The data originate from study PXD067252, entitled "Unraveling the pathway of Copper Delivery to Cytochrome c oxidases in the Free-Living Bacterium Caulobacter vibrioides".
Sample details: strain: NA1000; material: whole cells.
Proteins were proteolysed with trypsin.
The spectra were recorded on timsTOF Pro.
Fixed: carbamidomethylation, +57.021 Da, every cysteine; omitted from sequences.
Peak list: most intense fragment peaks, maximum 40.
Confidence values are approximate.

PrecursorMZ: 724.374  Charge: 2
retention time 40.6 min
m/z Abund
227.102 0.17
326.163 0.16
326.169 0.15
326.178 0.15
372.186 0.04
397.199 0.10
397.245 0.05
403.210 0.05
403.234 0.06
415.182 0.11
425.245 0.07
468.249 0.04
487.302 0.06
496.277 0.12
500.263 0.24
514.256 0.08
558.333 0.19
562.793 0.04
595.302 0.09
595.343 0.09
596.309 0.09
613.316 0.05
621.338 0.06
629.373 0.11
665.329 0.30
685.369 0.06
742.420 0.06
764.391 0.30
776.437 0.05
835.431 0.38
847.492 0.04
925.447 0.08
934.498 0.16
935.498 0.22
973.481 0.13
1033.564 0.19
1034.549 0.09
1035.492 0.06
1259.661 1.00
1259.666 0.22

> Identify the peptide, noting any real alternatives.
STPEVVAVFDEVR
Confidence in the match: 0.99

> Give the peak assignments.
227.10 [internal-PE], 326.17 [internal-PEV], 403.23 [y3], 415.18 [b4], 496.28 [internal-PEVVA], 514.26 [b5], 595.30 [b6-H2O], 595.34 [internal-PEVVAV], 613.32 [b6], 621.34 [y11-H2O++], 665.33 [y5], 764.39 [y6], 835.43 [y7], 934.50 [y8], 1033.56 [y9], 1259.66 [y11]